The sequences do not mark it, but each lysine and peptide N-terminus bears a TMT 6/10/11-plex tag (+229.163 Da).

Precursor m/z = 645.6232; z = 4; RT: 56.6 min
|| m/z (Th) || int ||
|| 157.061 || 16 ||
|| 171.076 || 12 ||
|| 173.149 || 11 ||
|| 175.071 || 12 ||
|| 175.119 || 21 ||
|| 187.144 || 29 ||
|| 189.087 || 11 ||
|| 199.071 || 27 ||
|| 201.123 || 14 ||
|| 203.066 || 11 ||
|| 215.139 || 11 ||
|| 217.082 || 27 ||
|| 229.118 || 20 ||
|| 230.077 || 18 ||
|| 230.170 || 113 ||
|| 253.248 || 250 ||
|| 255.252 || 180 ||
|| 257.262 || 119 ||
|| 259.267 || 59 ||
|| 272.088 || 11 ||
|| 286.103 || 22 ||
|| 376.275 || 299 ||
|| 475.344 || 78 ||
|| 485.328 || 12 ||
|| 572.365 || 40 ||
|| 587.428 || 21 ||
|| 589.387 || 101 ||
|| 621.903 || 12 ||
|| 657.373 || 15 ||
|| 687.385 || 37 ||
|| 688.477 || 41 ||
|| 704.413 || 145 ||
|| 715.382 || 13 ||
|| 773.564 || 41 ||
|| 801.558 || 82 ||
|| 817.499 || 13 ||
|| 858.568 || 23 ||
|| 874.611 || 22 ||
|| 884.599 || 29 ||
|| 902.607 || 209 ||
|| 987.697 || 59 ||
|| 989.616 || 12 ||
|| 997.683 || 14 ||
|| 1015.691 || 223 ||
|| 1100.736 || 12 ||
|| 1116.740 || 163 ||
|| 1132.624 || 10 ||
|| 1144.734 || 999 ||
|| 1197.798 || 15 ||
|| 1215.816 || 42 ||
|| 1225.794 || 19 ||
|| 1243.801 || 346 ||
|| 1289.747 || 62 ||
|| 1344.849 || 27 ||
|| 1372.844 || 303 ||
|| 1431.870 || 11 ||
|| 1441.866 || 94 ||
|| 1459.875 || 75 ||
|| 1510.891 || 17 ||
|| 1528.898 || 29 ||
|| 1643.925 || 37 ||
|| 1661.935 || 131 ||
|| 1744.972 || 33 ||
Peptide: KTITLEVESSDTIDNVK (0.99)
Mods: only the fixed ones; Chemical formula: C104[13C]12H198N23[15N]3O38; Share of listed intensity explained: 81%; Cleavages seen: 15 of 16; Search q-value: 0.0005; Observed mass: 2578.464 Da; Stretches of unproven order: S10-D11
Fragment matches: 157.061: internal SS-H2O | 175.071: internal SS | 187.144: internal TI-CO | 189.087: internal ES-CO | 199.071: internal ES-H2O | 201.123: internal EV-CO | 203.066: internal SD | 215.139: internal TI | 217.082: internal ES | 229.118: internal EV | 230.077: internal DN | 230.170: whole tag | 376.275: y(1) | 475.344: y(2) | 572.365: y(3)-NH3 | 587.428: b(1) | 589.387: y(3) | 687.385: y(4)-NH3 | 688.477: b(2) | 704.413: y(4) | 773.564: a(3) | 801.558: b(3) | 817.499: y(5) | 874.611: a(4) | 884.599: b(4)-H2O | 902.607: b(4) | 987.697: a(5) | 997.683: b(5)-H2O | 1015.691: b(5) | 1116.740: a(6) | 1144.734: b(6) | 1225.794: b(7)-H2O | 1243.801: b(7) | 1344.849: a(8) | 1372.844: b(8) | 1441.866: b(9)-H2O | 1459.875: b(9) | 1528.898: b(10)-H2O | 1643.925: b(11)-H2O | 1661.935: b(11) | 1744.972: b(12)-H2O

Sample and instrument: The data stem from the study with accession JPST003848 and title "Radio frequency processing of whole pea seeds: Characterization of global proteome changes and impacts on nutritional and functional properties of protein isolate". Sample origin: Lathyrus oleraceus subsp. oleraceus. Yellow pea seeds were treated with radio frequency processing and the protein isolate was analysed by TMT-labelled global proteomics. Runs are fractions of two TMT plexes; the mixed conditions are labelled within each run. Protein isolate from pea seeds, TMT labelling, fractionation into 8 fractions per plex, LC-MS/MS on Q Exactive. Recorded for this sample: material: seed protein isolate. Digest: trypsin. The measurements were made on Q Exactive.